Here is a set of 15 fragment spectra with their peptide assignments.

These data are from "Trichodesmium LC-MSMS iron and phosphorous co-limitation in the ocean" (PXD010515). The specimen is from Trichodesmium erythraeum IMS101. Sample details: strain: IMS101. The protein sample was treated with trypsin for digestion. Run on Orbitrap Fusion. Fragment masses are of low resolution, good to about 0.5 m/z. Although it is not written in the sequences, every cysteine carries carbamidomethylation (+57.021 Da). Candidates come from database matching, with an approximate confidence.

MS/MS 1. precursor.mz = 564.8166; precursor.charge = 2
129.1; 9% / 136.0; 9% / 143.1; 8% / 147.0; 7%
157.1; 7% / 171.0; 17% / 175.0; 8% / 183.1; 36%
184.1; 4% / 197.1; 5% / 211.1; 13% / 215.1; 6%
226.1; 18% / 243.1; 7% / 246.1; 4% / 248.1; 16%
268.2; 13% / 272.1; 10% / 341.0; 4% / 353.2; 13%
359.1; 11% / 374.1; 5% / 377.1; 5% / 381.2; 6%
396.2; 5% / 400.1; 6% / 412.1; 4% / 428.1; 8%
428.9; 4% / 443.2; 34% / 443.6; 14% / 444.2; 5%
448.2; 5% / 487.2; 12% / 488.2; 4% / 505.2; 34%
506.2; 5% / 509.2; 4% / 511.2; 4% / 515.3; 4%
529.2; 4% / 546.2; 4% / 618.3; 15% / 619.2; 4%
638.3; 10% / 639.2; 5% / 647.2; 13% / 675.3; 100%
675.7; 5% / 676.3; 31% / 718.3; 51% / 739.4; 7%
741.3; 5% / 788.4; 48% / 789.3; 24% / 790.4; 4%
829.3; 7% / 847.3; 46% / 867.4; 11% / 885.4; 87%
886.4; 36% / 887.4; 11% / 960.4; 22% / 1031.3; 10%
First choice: GSVPLGIGAETK
Conf.: 0.99
Assignments: 675.3 y7, 885.4 y9, 788.4 y8, 886.4 y9 iso1, 505.2 y5, 443.2 y9 2+, 789.3 y8 iso1, 226.1 b3-H2O, 248.1 y2, 618.3 y6, 487.2 y5-H2O, 867.4 y9-H2O, 359.1 y3-H2O, 129.1 y1-H2O, 147.0 y1, 506.2 y5 iso1, 377.1 y3, 448.2 y4, 341.0 b4, 511.2 b6, 619.2 y6 iso1

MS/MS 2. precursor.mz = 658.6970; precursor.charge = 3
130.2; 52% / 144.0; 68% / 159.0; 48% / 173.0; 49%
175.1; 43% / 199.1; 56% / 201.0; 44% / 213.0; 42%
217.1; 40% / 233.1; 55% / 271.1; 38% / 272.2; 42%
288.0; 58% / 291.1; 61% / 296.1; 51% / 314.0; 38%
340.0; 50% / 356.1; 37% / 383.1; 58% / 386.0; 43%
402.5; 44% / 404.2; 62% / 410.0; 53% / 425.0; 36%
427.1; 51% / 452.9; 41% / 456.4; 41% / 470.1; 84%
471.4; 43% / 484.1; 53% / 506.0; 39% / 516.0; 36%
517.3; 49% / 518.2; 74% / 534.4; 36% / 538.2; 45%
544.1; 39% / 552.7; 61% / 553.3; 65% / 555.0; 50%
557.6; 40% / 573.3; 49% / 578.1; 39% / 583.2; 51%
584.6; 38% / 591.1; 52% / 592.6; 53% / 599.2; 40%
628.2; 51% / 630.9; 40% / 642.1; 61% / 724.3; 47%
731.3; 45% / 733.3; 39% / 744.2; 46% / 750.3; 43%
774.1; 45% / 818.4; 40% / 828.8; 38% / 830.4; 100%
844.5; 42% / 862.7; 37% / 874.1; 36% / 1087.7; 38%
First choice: DTATVTGIGAGSIAELILSGK
Conf.: 0.90
Assignments: 830.4 y8, 404.2 y4, 291.1 y3, 288.0 b3, 517.3 y5, 744.2 y16 2+, 217.1 b2, 544.1 y11 2+, 1087.7 y11, 516.0 y10 2+ or b12 2+

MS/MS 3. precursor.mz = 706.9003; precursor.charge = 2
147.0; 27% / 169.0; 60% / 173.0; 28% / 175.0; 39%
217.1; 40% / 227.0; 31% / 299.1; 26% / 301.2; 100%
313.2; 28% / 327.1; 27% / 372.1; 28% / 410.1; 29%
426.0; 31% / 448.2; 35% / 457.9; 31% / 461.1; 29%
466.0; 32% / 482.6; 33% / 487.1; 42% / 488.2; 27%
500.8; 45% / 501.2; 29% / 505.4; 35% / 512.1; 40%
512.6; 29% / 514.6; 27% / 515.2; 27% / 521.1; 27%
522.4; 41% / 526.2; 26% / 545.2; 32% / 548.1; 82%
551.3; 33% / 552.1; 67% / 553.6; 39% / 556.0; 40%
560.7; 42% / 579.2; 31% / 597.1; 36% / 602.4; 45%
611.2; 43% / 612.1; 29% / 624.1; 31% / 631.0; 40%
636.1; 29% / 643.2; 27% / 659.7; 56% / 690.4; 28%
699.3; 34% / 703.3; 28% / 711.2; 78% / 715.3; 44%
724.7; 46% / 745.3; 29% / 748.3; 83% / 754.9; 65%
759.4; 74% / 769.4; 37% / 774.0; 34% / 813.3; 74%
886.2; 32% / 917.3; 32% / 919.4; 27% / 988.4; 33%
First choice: IMAQGVAVTAVAPGK
Conf.: 0.90
Assignments: 301.2 y3, 813.3 y9, 217.1 a2, 227.0 b2-H2O, 426.0 b4-H2O, 501.2 b5, 372.1 y4, 313.2 y7-H2O 2+, 643.2 y7, 147.0 y1

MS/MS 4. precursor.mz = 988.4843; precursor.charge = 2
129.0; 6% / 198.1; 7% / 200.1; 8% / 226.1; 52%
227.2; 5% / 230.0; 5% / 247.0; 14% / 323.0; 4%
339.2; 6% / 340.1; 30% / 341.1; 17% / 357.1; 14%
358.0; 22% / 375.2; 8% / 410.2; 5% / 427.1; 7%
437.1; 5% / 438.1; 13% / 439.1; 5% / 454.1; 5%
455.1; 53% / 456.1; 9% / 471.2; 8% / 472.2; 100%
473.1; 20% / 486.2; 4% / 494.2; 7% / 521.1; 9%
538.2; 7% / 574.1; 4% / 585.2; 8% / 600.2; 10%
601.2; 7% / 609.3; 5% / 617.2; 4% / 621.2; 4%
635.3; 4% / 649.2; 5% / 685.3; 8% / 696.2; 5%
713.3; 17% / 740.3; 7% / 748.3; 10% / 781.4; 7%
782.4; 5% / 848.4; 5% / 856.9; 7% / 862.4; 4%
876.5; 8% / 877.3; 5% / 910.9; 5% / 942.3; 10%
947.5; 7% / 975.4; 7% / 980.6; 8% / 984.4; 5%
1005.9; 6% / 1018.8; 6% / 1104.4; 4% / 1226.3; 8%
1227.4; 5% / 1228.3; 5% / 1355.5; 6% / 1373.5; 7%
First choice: NLKDEIYVEEASLPQNN
Conf.: 0.99
Assignments: 472.2 y4, 455.1 y4-NH3, 358.0 y3-NH3, 473.1 y4 iso1, 713.3 b6, 247.0 y2, 357.1 y3-H2O, 600.2 b5, 456.1 y4-NH3 iso1, 200.1 a2, 375.2 y3, 471.2 b4, 585.2 y5, 685.3 a6, 876.5 b7, 947.5 a8, 975.4 b8, 1373.5 b12-H2O, 339.2 b3-NH3, 877.3 b7 iso1, 984.4 y9-NH3, 230.0 y2-NH3, 848.4 a7, 1104.4 b9

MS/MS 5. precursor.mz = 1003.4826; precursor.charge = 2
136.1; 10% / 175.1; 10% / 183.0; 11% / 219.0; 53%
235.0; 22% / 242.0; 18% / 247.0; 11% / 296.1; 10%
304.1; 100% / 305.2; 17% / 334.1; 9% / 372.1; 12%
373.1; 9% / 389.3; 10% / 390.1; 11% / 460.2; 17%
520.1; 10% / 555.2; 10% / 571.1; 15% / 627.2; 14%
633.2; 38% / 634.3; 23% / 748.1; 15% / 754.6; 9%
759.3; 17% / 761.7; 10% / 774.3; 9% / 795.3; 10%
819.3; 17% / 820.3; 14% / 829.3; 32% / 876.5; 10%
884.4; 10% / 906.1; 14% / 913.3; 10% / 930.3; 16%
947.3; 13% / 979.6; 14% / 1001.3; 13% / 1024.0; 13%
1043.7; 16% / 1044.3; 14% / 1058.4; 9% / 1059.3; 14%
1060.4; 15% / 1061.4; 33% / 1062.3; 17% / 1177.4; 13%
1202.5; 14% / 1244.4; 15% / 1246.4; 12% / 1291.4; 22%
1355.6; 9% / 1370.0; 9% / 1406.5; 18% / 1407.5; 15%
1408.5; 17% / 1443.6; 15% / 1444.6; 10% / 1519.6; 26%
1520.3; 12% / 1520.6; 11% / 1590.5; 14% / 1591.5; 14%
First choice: YAVTQAQWEAVMGNNPAR
Conf.: 0.90
Assignments: 634.3 b6, 235.0 b2, 759.3 y7, 930.3 b8-H2O, 1443.6 y13, 571.1 y5, 1244.4 y11, 1060.4 b9-NH3, 1059.3 b9-H2O, 175.1 y1, 1444.6 y13 iso1, 1058.4 y10, 334.1 b3

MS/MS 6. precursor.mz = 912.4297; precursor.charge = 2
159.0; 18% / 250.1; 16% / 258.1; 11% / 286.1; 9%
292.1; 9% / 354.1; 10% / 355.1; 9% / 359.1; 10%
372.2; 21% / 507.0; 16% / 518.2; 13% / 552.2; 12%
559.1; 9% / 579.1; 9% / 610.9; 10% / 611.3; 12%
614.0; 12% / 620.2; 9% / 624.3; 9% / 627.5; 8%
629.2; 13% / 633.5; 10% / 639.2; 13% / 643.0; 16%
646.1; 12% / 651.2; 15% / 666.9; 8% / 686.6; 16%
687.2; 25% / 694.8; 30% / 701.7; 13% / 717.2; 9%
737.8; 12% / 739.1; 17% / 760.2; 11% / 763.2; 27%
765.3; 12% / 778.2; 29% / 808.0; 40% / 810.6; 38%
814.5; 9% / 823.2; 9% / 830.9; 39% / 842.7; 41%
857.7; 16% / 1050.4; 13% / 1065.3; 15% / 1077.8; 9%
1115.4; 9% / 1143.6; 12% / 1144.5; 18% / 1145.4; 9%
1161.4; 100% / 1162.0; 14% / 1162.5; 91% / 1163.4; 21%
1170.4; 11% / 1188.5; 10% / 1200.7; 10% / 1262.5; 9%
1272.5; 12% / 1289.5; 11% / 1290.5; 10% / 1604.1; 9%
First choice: WANYQPTSLSGGMQQR
Conf.: 0.90
Assignments: 1161.4 y11, 810.6 y15-H2O 2+, 763.2 y7, 372.2 b3, 1144.5 y11-NH3, 518.2 b4-NH3, 1272.5 y12-NH3, 1143.6 y11-H2O, 646.1 b5-NH3, 760.2 b6, 258.1 b2, 1289.5 y12, 1290.5 y12 iso1, 354.1 b3-H2O, 1188.5 b11-NH3, 1145.4 y11-NH3 iso1, 286.1 y2-NH3, 1262.5 b12

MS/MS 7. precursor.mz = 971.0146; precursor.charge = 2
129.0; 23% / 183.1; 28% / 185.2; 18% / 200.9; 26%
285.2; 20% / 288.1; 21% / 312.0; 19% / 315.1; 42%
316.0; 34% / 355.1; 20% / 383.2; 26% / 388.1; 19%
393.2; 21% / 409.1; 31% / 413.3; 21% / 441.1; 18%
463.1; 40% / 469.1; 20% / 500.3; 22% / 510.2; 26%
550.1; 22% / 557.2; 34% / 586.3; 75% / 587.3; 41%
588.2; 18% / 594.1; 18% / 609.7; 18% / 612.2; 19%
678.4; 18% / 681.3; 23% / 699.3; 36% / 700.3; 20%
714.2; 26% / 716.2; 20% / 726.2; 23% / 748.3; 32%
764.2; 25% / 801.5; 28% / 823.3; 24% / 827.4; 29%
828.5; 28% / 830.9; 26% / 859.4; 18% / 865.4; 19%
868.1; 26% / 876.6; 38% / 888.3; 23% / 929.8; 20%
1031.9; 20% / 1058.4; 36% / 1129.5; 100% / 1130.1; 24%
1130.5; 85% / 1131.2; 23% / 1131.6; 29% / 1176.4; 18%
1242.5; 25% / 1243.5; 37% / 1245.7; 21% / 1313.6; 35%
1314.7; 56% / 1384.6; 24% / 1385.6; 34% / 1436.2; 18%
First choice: AENIEAAIAACQQALLVR
Conf.: 0.99
Assignments: 1129.5 y10, 315.1 b3, 1058.4 y9, 699.3 y6, 1313.6 y12, 557.2 b5, 827.4 y7, 183.1 b2-H2O, 200.9 b2, 1242.5 y11 or b12, 1384.6 y13, 681.3 b7-H2O, 500.3 y4, 700.3 y6 iso1, 865.4 b9-H2O

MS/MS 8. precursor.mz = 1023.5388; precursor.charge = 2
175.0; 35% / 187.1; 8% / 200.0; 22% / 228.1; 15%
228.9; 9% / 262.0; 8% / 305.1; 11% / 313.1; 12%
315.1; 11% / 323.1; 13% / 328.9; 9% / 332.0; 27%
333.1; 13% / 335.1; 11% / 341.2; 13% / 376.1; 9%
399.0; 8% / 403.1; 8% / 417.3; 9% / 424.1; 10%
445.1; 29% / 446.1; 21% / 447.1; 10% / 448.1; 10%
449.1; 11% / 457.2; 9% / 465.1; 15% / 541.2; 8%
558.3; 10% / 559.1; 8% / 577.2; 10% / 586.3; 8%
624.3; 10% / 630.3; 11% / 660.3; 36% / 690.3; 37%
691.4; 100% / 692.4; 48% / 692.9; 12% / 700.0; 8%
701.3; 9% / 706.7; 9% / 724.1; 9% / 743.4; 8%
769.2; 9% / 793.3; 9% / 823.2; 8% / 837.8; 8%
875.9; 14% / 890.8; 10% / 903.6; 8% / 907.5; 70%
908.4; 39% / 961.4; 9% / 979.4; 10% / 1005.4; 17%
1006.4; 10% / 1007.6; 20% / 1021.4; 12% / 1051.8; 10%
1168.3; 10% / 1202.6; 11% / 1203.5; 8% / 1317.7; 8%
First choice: QMKQSQAIPADFAALIADK
Conf.: 0.90
Assignments: 315.1 y3-H2O, 630.3 y6, 701.3 y7, 262.0 y2, 586.3 b5-NH3, 541.2 y5-H2O

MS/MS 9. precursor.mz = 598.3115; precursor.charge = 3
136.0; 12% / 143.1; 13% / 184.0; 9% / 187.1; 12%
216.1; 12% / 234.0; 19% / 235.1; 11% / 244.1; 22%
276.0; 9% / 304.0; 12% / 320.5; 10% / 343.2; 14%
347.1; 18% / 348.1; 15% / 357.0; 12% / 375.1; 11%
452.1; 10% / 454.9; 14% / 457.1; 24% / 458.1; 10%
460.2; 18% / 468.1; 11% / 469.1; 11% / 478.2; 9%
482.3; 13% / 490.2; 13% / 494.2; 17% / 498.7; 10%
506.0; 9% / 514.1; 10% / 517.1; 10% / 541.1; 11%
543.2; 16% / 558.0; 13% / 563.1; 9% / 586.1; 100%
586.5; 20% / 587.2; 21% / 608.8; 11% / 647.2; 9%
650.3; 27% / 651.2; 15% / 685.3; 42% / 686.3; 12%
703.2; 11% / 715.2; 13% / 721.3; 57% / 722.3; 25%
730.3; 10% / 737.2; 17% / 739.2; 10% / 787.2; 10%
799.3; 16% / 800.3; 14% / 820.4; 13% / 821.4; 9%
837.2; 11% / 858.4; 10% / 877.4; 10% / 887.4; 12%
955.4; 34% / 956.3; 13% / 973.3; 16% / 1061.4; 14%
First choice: REGNEVNSSVAGVFISK
Conf.: 0.99
Assignments: 586.1 b5, 721.3 y7, 685.3 b6, 955.4 b9-H2O, 650.3 y6, 722.3 y7 iso1, 457.1 b4, 234.0 y2, 347.1 y3, 494.2 y4, 973.3 b9, 799.3 b7, 651.2 y6 iso1, 343.2 b3 or b6 2+, 820.4 y8, 956.3 b9-H2O iso1, 216.1 y2-H2O, 686.3 b6 iso1, 458.1 b4 iso1

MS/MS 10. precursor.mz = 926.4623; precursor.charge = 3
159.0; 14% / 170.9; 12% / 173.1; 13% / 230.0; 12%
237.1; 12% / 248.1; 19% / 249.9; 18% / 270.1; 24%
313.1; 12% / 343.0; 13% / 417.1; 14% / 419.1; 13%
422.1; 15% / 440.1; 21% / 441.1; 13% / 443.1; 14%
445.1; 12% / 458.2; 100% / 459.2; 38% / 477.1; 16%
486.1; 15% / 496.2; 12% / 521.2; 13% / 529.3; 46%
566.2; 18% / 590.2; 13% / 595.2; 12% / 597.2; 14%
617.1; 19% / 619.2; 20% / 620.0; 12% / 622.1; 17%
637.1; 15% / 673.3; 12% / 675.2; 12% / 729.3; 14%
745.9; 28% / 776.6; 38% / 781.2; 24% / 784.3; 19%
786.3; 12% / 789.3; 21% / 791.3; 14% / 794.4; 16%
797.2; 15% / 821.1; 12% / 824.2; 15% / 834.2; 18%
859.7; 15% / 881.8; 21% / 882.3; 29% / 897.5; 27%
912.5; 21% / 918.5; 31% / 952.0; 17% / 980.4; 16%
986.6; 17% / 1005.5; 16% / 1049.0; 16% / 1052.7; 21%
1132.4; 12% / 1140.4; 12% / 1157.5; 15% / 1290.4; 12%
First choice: STVNENSALVHSGSGANFSEFLAPLTK
Conf.: 0.90
Assignments: 458.2 y4, 529.3 y5, 459.2 y4 iso1, 918.5 y8, 270.1 b3-H2O, 789.3 y7, 881.8 y17 2+, 248.1 y2, 1005.5 y9, 786.3 b8-NH3

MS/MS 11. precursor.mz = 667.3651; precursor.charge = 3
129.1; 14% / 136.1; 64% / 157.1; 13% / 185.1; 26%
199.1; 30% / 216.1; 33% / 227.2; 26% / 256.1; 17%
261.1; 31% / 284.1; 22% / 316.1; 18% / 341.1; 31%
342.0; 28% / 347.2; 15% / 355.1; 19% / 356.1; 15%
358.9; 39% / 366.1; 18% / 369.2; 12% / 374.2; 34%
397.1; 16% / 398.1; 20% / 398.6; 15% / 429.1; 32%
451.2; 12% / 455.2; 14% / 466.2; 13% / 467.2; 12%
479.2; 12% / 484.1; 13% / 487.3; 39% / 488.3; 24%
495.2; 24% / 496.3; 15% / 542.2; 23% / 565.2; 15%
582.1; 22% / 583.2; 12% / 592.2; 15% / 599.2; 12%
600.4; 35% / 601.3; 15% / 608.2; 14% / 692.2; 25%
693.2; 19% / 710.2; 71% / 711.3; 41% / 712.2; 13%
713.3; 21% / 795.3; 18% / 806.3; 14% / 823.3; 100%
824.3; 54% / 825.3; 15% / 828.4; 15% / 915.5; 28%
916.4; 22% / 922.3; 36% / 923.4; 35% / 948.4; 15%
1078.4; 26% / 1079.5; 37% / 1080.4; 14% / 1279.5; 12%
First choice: SQAAHSQIVYSDIILLNK
Conf.: 0.99
Assignments: 823.3 b8, 710.2 b7, 136.1 Imm-Y, 824.3 b8 iso1, 711.3 b7 iso1, 487.3 y4, 922.3 b9, 600.4 y5, 374.2 y3, 216.1 b2, 341.1 b4-NH3, 261.1 y2, 915.5 y8, 1078.4 y9, 692.2 b7-H2O, 495.2 b5, 582.1 b6, 713.3 y6, 795.3 a8, 828.4 y7, 601.3 y5 iso1, 806.3 b8-NH3

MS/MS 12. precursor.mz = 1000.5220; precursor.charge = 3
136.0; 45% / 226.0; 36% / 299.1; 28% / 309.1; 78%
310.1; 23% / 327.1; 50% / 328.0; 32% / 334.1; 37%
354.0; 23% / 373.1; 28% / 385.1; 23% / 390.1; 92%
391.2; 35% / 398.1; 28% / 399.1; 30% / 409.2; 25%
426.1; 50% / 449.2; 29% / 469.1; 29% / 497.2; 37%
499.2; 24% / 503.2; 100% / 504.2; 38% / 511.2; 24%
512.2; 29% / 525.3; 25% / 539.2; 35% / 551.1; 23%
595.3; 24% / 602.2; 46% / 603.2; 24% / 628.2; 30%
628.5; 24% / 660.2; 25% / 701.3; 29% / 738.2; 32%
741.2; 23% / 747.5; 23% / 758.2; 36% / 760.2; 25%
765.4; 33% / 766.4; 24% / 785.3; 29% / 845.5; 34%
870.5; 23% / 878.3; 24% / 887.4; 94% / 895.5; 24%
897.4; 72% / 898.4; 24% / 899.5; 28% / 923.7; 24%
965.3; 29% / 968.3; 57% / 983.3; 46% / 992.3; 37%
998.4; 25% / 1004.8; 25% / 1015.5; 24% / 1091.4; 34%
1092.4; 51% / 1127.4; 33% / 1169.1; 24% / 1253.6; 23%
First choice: VAYYYQGFVPQTVLINQQGEVVINEK
Conf.: 0.90
Assignments: 503.2 y4, 887.4 y8, 390.1 y3, 602.2 y5, 136.0 Imm-Y, 504.2 y4 iso1, 992.3 b8, 334.1 b3, 497.2 b4, 1091.4 b9, 701.3 y6, 469.1 a4, 373.1 y3-NH3, 998.4 y9-NH3, 1004.8 y18 2+, 660.2 b5, 1015.5 y9, 603.2 y5 iso1

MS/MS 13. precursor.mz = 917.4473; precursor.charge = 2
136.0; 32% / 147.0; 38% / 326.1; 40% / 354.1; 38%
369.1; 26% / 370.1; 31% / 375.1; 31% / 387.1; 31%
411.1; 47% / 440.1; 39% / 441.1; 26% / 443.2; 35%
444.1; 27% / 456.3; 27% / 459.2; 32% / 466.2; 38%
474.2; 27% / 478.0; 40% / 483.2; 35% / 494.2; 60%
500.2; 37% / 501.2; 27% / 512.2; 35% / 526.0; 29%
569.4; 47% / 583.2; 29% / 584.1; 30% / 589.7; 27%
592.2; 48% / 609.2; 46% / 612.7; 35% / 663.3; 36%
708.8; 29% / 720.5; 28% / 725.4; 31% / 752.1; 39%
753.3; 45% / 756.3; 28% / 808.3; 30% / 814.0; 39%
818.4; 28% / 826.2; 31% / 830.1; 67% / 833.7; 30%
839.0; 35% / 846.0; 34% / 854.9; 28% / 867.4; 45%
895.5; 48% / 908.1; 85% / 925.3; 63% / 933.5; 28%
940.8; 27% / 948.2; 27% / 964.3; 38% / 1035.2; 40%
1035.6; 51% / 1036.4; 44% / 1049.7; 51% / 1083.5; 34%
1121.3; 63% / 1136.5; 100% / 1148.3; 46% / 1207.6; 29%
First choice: (-17.03)-QELGTDATASDVANLAFK
Conf.: 0.99
Assignments: 1136.5 y11, 908.1 parent-H2O 2+, 494.2 b5-H2O, 1035.6 y10, 592.2 y5, 411.1 b4, 609.2 b6-H2O, 326.1 a3, 147.0 y1, 354.1 b3, 964.3 y9, 663.3 y6, 512.2 b5, 1207.6 y12

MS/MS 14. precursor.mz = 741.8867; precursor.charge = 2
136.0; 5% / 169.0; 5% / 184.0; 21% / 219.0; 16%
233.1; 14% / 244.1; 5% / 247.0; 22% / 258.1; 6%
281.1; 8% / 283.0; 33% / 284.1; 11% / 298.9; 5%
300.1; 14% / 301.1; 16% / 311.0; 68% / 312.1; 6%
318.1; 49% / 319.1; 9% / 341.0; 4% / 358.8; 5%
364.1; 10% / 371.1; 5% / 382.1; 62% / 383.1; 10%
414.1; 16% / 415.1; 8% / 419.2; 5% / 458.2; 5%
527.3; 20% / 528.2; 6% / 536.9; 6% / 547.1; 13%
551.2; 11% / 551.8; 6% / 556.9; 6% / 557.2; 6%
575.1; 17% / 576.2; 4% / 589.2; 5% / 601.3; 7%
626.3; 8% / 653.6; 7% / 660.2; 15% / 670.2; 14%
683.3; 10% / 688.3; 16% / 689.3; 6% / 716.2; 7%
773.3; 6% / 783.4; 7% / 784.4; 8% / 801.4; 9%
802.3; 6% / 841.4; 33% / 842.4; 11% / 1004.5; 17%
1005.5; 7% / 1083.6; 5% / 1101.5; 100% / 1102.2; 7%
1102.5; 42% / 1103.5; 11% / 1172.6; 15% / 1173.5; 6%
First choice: M(+15.99)YAPYGTGVLIGPK
Conf.: 0.99
Assignments: 1101.5 y11, 311.0 b2, 382.1 b3, 841.4 y9, 283.0 a2, 527.3 y5, 1004.5 y10, 301.1 y3, 414.1 y4, 1172.6 y12, 551.2 y11 2+, 842.4 y9 iso1, 364.1 b3-H2O, 383.1 b3 iso1, 683.3 y7, 626.3 y6, 784.4 y8, 1005.5 y10 iso1, 528.2 y5 iso1, 1173.5 y12 iso1, 136.0 Imm-Y, 1083.6 y11-H2O, 244.1 y2

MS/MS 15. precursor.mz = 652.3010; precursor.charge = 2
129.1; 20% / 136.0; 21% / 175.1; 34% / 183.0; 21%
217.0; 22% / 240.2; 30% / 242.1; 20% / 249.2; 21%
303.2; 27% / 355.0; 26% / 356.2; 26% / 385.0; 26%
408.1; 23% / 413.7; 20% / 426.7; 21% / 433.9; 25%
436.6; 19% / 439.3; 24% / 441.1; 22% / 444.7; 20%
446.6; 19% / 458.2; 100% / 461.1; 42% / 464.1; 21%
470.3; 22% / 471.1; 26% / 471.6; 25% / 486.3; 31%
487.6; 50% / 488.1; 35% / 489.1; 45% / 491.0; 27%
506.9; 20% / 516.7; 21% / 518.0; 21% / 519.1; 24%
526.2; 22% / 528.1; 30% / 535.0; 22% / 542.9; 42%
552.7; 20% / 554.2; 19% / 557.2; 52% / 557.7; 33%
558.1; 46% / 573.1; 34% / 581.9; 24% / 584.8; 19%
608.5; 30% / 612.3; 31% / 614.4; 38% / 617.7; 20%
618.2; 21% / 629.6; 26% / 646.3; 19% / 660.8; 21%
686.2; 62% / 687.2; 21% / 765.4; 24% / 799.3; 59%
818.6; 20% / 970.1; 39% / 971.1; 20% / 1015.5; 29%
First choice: DSMGNIEVPADR
Conf.: 0.99
Assignments: 458.2 y4, 686.2 y6, 799.3 y7, 557.2 y5, 488.1 b5-NH3, 175.1 y1, 441.1 y4-NH3, 618.2 b6, 687.2 y6 iso1